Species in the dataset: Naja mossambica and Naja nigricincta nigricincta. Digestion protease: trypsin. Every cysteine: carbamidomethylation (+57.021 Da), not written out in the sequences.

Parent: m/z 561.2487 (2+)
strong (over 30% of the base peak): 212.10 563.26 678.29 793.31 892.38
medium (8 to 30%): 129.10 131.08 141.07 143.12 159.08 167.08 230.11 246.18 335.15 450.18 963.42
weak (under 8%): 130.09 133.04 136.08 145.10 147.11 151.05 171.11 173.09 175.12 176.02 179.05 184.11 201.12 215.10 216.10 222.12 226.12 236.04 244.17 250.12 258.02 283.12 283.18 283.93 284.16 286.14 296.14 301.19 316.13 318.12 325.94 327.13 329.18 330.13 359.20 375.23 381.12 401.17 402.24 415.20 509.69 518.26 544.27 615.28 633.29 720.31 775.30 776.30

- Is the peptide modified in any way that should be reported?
  No, nothing to report.

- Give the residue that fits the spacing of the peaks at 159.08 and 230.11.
  Observed 71.03, residue mass 71.04, matched to alanine (A).

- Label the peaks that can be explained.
  - y(1), 179.05
- y(2), 335.15
- y(3), 450.18
- y(4), 563.26
- y(5), 678.29
- y(6), 793.31
- y(7), 892.38
- y(8), 963.42
- b(2), 159.08
- b(3), 230.11
- b(4), 329.18
- y(2)-NH3, 318.12
- y(6)-H2O, 775.30
- b(2)-H2O, 141.07
- b(3)-H2O, 212.10
- a(2), 131.08
- a(4), 301.19
- int. AV-CO, 143.12
- int. TA-CO, 145.10
- int. AV, 171.11
- int. TA, 173.09
- int. VD, 215.10
- int. AVD, 286.14
- int. VDD, 330.13
- immonium C(cam), 133.04

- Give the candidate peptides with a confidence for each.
  GTAVDDLDRC (confidence 99%)

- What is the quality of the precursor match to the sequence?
  Expected m/z 561.2482; deviation +0.9 ppm.

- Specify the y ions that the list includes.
  y1, y2, y3, y4, y5, y6, y7 and y8.